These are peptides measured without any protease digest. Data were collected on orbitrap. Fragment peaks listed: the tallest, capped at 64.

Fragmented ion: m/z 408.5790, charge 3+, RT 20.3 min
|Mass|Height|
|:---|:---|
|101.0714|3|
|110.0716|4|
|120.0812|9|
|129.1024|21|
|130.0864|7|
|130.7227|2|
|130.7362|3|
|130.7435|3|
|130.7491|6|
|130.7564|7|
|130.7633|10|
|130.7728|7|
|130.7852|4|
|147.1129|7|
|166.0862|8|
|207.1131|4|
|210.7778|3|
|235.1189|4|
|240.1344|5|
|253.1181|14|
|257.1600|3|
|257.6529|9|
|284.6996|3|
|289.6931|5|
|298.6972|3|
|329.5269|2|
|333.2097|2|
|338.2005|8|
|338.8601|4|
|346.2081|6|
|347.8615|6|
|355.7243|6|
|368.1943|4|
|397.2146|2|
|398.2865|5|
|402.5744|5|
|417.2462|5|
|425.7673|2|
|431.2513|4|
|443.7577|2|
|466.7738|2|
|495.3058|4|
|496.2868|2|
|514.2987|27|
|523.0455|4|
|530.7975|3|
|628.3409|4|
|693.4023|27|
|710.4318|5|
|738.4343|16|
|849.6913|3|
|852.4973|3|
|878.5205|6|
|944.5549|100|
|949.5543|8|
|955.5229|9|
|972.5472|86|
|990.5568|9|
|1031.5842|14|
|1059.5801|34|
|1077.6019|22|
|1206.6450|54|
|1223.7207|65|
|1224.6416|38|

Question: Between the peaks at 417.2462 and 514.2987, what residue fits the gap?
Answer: They sit 97.0525 apart, and that matches proline (P) (residue mass 97.0528).

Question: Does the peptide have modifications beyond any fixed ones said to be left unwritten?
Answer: None.

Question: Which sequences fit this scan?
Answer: RLKPTNPAAQK
Certainty: almost certain

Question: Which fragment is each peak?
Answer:
101.0714: immonium Q
129.1024: y1-H2O+
130.0864: y1-NH3+
147.1129: y1+
240.1344: internal PAA
257.1600: y2-H2O+
257.6529: y5++
289.6931: b5-H2O++
298.6972: b5++
346.2081: y3+
368.1943: internal PAAQ
398.2865: b3+
402.5744: p-H2O+++
417.2462: y4+
431.2513: b8-NH3++
466.7738: b9-NH3++
514.2987: y5+
530.7975: b10-NH3++
628.3409: y6+
693.4023: b6-NH3+
710.4318: b6+
878.5205: b8+
949.5543: b9+
1223.7207: p+

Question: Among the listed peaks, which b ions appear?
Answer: b3, b5, b6, b8 and b9.

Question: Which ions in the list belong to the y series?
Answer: y1, y3, y4, y5 and y6.